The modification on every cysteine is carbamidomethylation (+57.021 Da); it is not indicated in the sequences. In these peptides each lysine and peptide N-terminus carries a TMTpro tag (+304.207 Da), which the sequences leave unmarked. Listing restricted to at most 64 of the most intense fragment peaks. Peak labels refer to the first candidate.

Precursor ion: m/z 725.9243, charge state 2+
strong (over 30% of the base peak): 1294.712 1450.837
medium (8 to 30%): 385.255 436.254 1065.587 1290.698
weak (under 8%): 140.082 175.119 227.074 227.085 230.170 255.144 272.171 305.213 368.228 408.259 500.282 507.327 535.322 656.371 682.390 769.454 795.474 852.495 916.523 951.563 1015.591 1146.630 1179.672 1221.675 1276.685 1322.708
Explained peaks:
y(1)	175.119
y(2)	272.171
y(3)	385.255
y(4)	500.282
y(6)	656.371
y(7)	769.454
y(8)	916.523
y(9)	1015.591
b(1)	436.254
b(2)	535.322
b(3)	682.390
b(4)	795.474
b(5)	852.495
b(6)	951.563
b(8)	1179.672
y(2)-NH3	255.144
y(3)-NH3	368.228
a(1)	408.259
a(2)	507.327
prec	1450.837
intact tag	305.213
Peptide candidates:
  MVFIGVDLPR | confident
Mods: only the fixed ones; Formula: C61[13C]7H112N14[15N]2O16S; Theoretical neutral mass: 1449.8338 Da; Matched intensity: 57%; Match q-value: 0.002; Residues the ladder does not order: none

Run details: Proteins were proteolysed with trypsin. The data come from Orbitrap Exploris 480. Fragment peaks have been charge-reduced to 1+ wherever their charge could be determined.